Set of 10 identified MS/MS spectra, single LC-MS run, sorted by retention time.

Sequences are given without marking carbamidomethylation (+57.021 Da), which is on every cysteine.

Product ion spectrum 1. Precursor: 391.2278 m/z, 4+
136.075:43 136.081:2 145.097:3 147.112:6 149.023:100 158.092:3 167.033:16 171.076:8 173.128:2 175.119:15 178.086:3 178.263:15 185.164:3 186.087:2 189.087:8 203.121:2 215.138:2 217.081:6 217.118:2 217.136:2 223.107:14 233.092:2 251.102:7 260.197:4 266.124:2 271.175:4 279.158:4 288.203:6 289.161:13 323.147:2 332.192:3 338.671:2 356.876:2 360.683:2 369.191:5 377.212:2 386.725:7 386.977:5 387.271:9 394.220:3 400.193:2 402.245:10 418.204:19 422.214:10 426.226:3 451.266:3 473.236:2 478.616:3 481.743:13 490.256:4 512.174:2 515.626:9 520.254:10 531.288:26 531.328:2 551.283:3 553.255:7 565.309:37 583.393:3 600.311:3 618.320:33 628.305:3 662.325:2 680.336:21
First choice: QSERPRPQPVVLR
Chance of being right: 90%
Error: -1.8 ppm
Cleavages seen: 7 of 12
Peak labels: y1 (175.119), b8-NH3++ (481.743), y3 (387.271), parent-H2O++++ (386.725), y2 (288.203), parent-H2O++++ iso1 (386.977), b6-NH3++ (369.191), b8++ (490.256), y2-NH3 (271.175), y12+++ (478.616), y1-NH3 (158.092), y5 (583.393), b7++ (426.226), y9++ (531.328)

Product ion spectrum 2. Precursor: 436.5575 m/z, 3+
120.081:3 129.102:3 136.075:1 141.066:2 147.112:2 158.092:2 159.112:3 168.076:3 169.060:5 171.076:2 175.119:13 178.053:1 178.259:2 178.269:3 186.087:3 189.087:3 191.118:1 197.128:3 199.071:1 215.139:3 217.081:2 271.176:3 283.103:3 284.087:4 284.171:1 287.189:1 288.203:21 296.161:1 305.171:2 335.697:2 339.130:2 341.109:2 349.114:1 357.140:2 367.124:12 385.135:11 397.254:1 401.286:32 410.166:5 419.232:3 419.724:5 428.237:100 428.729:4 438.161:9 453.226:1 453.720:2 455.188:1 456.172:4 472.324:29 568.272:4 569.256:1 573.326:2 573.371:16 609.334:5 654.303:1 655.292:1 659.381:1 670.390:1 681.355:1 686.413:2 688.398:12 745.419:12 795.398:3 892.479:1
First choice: ELAAQGEPDLHK
Chance of being right: 90%
Error: -0.8 ppm
Cleavages seen: 5 of 11
Peak labels: y5 (609.334), y1-H2O (129.102), y7 (795.398), a2 (215.139), y8-NH3++ (453.720), y1 (147.112), y5++ (305.171), y8-H2O++ (453.226), y3 (397.254), y2 (284.171), b3-H2O (296.161)

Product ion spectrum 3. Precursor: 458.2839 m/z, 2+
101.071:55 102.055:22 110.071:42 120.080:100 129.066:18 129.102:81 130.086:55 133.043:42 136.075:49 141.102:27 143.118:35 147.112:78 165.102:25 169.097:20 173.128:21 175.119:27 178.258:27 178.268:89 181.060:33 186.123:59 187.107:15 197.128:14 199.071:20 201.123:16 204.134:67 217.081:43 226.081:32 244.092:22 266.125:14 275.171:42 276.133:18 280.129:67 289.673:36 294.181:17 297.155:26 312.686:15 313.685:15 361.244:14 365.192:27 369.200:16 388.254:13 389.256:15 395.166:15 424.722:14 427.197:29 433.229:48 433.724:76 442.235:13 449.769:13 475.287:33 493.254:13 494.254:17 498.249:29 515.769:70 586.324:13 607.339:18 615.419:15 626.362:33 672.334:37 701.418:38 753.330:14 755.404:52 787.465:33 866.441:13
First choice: KGDILTIR
Chance of being right: 90%
Error: -1.8 ppm
Cleavages seen: 4 of 7
Peak labels: b2 (186.123), y7 (787.465), y1 (175.119), b2-NH3 (169.097), y5 (615.419), parent-NH3++ (449.769)
Probably co-isolated: GAVHQLCQSLAGK [z=3] - b2 (129.066), y1 (147.112), y2 (204.134), y3 (275.171), b4 (365.192), y4 (388.254), y5 (475.287), b5 (493.254)

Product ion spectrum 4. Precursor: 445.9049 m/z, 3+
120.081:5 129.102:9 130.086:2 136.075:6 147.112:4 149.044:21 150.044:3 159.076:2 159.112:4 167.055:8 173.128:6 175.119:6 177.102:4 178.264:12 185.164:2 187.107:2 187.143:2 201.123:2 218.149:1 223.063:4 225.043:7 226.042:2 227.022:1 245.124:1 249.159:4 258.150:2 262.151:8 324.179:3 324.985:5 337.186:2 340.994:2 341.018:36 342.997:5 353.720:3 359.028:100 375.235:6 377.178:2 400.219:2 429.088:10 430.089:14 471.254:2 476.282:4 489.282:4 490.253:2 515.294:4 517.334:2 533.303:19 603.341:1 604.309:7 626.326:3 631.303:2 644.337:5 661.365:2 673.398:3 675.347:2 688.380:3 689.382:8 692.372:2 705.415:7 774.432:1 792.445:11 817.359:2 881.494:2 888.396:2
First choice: GFKGVDAQGTLSR
Chance of being right: 99%
Error: -1.0 ppm
Cleavages seen: 8 of 12
Peak labels: y5 (533.303), y2 (262.151), b6 (604.309), y1 (175.119), y3 (375.235), y6-NH3 (644.337), Imm-F (120.081), b5 (489.282), y5-H2O (515.294), a2 (177.102), y4 (476.282), b7 (675.347), y6 (661.365), y5-H2O++ (258.150), y2-NH3 (245.124)

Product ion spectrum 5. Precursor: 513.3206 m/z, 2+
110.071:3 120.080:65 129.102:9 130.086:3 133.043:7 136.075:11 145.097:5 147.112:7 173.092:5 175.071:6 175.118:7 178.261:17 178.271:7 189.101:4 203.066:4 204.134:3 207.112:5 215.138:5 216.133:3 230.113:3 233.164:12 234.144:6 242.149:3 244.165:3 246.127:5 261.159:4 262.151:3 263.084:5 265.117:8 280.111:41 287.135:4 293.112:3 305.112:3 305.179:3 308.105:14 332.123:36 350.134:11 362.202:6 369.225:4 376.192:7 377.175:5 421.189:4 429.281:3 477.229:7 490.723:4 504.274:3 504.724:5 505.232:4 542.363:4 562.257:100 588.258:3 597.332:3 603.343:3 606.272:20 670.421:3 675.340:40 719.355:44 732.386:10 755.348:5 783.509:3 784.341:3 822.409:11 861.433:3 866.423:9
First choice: ELIQLGKPK
Chance of being right: 90%
Error: -1.4 ppm
Cleavages seen: 6 of 8
Peak labels: y1-H2O (129.102), y1 (147.112), a2 (215.138), y5 (542.363), y2 (244.165), y6 (670.421), y4 (429.281), y7 (783.509), y1-NH3 (130.086)
Probably co-isolated: DSFIGENSR [z=2] - y1 (175.118), b2 (203.066), y2 (262.151), b3 (350.134), y3 (376.192), y4 (505.232), y5 (562.257), y6 (675.340), y7 (822.409)

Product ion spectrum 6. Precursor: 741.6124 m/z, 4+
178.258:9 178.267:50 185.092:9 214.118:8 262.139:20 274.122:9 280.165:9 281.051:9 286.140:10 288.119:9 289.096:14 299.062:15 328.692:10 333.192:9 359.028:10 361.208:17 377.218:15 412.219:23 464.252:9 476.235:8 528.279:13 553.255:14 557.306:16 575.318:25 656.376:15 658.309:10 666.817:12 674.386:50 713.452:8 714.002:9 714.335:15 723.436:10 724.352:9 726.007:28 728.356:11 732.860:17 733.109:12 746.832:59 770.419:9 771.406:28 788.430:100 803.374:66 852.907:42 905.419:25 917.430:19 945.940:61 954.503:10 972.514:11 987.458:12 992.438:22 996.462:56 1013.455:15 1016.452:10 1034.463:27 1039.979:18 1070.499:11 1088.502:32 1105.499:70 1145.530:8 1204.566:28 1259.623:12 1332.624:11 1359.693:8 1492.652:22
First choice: KTFPTVNPSTGEVICQVAEGDKEDVDK
Chance of being right: 99%
Error: -0.8 ppm
Cleavages seen: 19 of 26
Peak labels: b7 (788.430), y10 (1105.499), y14++ (803.374), y17++ (945.940), y13++ (746.832), y18++ (996.462), b6 (674.386), y15++ (852.907), y20++ (1088.502), y11 (1204.566), b7-NH3 (771.406), y20+++ (726.007), y9 (1034.463), b5 (575.318), y8 (905.419), internal-PTVN (412.219), y13 (1492.652), y2 (262.139), y16++ (917.430), y19++ (1039.979), y3 (361.208), b5-H2O (557.306), b6-H2O (656.376), b3 (377.218), internal-CQ (289.096), y10++ (553.255), b10-H2O++ (528.279), b12 (1259.623), y18-H2O++ (987.458), y12++ (666.817), y12 (1332.624), b9 (972.514), b6-H2O++ (328.692), y9-H2O (1016.452), internal-PST (286.140), y12-NH3++ (658.309), b9-H2O (954.503), b7-H2O (770.419), internal-PS (185.092), internal-IC (274.122), internal-TGE (288.119), y4 (476.235), internal-VN (214.118), y21++ (1145.530)

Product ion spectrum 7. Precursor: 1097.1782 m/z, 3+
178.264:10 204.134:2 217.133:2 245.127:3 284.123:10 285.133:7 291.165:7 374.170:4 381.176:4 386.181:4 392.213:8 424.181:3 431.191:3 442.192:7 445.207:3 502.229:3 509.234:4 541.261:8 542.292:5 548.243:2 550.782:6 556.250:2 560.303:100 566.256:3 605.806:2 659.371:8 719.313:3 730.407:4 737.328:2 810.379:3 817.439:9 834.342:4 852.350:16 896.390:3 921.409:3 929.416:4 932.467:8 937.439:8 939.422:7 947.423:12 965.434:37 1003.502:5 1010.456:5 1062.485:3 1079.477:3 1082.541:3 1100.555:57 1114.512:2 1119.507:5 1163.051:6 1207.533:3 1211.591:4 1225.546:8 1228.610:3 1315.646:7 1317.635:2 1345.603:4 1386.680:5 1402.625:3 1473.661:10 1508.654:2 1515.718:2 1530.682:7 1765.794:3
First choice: FHTSTYDLPGPEGAGPFEASQPADSAVPATSGK
Chance of being right: 99%
Error: -2.5 ppm
Cleavages seen: 25 of 32
Peak labels: y6 (560.303), y12 (1100.555), b8 (965.434), b7 (852.350), b8-H2O (947.423), b14 (1473.661), internal-GPE (284.123), y9 (817.439), y10 (932.467), y4 (392.213), y7 (659.371), a8 (937.439), internal-PADSAV (541.261), b15 (1530.682), y14 (1315.646), y3 (291.165), internal-PADSA (442.192), b2 (285.133), y25++ (1163.051), y12++ (550.782), b10 (1119.507), y6-H2O (542.292), y15 (1386.680), y11 (1003.502), b3 (386.181), y13-NH3 (1211.591), internal-PFE (374.170), y8 (730.407), internal-PGPEGA (509.234), b12 (1345.603), internal-PGPE (381.176), b7-H2O (834.342), b9 (1062.485), internal-PFEA (445.207), b6-H2O (719.313), internal-GPFE (431.191), y12-H2O (1082.541), b13 (1402.625), y13 (1228.610), internal-PF (245.127), b6 (737.328), internal-PF-CO (217.133), y13-H2O++ (605.806), y16 (1515.718), b5-H2O (556.250), y2 (204.134)

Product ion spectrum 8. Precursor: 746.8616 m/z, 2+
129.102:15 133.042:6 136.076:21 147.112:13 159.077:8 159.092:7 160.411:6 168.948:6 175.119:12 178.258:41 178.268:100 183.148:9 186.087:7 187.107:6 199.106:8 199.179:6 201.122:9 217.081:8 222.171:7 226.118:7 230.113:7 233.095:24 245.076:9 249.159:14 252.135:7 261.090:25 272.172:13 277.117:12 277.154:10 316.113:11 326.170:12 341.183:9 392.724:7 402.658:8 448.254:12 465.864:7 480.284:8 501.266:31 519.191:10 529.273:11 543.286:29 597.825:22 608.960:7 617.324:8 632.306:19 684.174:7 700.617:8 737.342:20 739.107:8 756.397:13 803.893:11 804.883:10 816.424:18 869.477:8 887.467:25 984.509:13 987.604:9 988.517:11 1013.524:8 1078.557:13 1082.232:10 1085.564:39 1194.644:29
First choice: EMFPTAALMPGAEK
Chance of being right: 99%
Error: -1.0 ppm
Cleavages seen: 8 of 13
Peak labels: y11 (1085.564), y5 (501.266), y11++ (543.286), y9 (887.467), b2 (261.090), a2 (233.095), y6 (632.306), y8 (816.424), y1-H2O (129.102), y1 (147.112), y10 (988.517), internal-PTAA (341.183), internal-PGA (226.118)

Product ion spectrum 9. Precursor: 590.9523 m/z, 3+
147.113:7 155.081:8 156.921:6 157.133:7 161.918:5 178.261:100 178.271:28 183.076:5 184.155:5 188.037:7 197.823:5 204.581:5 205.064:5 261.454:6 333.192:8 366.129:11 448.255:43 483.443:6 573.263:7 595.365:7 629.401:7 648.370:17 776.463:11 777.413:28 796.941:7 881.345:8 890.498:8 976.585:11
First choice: SDYISDEALESLPGFK
Chance of being right: 90%
Error: -0.5 ppm
Cleavages seen: 6 of 15
Peak labels: y4 (448.255), y7 (777.413), y6 (648.370), b3 (366.129), b8 (881.345), y3-H2O (333.192), y8 (890.498), y1 (147.113)

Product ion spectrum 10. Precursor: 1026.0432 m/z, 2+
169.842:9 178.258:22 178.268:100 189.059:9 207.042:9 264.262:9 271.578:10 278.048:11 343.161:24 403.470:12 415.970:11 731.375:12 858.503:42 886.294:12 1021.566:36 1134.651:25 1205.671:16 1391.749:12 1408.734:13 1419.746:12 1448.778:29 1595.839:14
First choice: LNDLFGDAALYPSLTTLAR
Chance of being right: 90%
Error: -0.8 ppm
Cleavages seen: 7 of 18
Peak labels: y8 (858.503), y9 (1021.566), y14 (1448.778), y10 (1134.651), b3 (343.161), y15 (1595.839), y13 (1391.749)

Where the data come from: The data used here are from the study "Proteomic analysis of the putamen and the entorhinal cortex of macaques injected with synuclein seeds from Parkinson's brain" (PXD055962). Baboons were injected in the striatum with small or large alpha-synuclein proteopathic seeds purified from Parkinson's disease brains to study prion-like spreading in primates. Proteomics of the putamen (local) and entorhinal cortex (distant) was performed to assess temporal and spatial responses to seed injection. Sample details: organism: Papio (baboon). Cleaved with trypsin. Setup: Orbitrap Fusion Lumos, HCD.